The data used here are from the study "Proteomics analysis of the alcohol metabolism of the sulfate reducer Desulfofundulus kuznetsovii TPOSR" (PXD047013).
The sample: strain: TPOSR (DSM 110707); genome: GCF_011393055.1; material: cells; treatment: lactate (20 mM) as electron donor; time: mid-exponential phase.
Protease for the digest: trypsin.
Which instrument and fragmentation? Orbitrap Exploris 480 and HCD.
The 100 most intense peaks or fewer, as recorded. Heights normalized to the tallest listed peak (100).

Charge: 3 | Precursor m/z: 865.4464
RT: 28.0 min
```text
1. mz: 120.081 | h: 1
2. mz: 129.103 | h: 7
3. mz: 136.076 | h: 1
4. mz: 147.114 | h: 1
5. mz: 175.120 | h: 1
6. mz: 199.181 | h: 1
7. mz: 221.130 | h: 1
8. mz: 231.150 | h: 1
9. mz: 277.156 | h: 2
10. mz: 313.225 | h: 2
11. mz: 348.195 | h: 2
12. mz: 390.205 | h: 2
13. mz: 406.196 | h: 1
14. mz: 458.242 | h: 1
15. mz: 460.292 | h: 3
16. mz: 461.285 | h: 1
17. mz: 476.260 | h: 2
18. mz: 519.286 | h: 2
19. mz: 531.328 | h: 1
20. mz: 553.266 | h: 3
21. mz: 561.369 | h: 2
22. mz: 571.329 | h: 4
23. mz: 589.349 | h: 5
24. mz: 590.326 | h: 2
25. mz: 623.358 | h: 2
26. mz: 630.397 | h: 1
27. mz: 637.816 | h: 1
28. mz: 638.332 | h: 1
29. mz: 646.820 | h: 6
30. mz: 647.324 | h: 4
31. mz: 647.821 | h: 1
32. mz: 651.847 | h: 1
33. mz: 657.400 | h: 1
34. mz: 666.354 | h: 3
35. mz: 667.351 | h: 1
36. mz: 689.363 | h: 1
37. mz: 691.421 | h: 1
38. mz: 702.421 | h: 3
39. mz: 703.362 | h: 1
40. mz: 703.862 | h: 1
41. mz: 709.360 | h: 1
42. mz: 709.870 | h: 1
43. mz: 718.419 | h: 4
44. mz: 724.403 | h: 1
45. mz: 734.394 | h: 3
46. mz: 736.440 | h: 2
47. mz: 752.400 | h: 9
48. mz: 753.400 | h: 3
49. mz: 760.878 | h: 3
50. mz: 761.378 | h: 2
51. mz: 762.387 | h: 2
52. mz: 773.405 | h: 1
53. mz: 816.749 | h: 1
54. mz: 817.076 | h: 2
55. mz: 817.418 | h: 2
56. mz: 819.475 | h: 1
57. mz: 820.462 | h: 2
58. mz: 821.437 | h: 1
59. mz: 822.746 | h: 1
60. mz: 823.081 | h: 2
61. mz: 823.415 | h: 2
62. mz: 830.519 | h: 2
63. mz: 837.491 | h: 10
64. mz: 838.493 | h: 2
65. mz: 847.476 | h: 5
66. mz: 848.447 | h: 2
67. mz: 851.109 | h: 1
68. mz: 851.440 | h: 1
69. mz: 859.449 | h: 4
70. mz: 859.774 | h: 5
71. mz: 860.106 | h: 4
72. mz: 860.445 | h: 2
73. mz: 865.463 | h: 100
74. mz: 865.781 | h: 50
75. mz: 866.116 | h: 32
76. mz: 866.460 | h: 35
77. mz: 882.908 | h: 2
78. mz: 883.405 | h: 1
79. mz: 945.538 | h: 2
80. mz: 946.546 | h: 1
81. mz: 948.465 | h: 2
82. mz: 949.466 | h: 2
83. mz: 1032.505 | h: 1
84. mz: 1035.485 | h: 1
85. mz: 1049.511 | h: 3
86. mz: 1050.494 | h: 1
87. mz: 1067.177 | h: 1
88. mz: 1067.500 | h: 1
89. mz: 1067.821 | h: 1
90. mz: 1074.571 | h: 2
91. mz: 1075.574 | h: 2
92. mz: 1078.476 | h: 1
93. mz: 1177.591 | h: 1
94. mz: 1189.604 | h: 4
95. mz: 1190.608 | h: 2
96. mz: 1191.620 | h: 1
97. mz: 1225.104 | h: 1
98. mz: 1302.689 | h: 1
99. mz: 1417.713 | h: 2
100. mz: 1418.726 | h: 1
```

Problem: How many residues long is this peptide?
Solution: The peptide has 21 residues.

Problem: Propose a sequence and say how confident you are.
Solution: TFVREEWTKDIDEDSLVRVEK (confident)

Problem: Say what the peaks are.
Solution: 147.114 (y1 +K), 531.328 (y4 +RVE), 630.397 (y5 +V), 830.519 (y7 +SL), 945.538 (y8 +D), 1074.571 (y9 +E), 1189.604 (y10 +D), 1302.689 (y11 +I), 651.847 (y11++), 1417.713 (y12 +D), 709.360 (y12++), 773.405 (y13++ +K), 348.195 (b3 +TFV), 762.387 (b6 +REE), 948.465 (b7 +W), 1049.511 (b8 +T), 1177.591 (b9 +K), 646.820 (b10++ +D), 703.362 (b11++ +I), 760.878 (b12++ +D), 882.908 (b14++ +ED), 1032.505 (b17++ +SLV), 129.103 (y1-H2O), 637.816 (b10-H2O++), 221.130 (a2), 859.449 (precursor-H2O+++), 120.081 (imm. F), 647.324 (b10++ M+1), 647.821 (b10++ M+2), 703.862 (b11++ M+1), 761.378 (b12++ M+1), 883.405 (b14++ M+1), 946.546 (y8 M+1), 949.466 (b7 M+1), 1075.574 (y9 M+1), 1190.608 (y10 M+1), 1191.620 (y10 M+2), 1418.726 (y12 M+1)

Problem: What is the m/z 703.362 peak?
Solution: Identity of m/z 703.362: b11++ - the first 11 residues (TFVREEWTKDI), charge 2+.

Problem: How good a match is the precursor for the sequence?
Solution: Since the calculated m/z is 865.4414, the error works out to +5.8 ppm.

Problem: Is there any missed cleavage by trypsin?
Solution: 3, on the C-terminal side of R4, K9 and R18.